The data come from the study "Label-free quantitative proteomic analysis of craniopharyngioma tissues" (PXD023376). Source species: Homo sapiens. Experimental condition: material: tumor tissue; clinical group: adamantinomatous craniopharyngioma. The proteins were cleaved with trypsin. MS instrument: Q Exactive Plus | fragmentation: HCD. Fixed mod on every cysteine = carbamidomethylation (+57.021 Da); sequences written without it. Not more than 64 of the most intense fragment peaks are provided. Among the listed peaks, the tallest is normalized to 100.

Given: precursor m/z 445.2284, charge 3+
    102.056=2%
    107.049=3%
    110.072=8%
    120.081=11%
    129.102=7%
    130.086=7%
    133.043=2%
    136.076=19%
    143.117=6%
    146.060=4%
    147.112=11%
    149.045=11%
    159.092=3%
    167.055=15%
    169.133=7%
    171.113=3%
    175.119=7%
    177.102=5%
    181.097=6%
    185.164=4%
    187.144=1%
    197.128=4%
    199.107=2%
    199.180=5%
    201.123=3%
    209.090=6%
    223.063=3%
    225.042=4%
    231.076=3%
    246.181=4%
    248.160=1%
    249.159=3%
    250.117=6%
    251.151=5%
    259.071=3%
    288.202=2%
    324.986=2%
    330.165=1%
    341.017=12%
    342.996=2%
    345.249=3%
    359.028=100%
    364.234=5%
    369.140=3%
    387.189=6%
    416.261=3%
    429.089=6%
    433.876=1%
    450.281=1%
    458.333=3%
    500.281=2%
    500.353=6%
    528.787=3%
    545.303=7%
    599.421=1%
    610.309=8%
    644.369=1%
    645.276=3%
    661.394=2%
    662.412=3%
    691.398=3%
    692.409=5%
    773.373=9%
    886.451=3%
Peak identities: 147.112 (y(1)), 450.281 (y(3)), 610.309 (y(4)), 773.373 (y(5)), 387.189 (y(5)++), 886.451 (y(6)), 500.281 (y(7)++), 528.787 (y(8)++), 129.102 (y(1)-H2O), 130.086 (y(1)-NH3), 250.117 (a(2)), 120.081 (immonium F), 133.043 (immonium C(cam)), 136.076 (immonium Y)
Top hit: NYGLLYCFRK (very high, 99%)
Share of listed intensity explained: 24%
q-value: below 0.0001
Observed mass: 1332.663 Da
Residues the ladder does not order: N1-Y2, F8-R9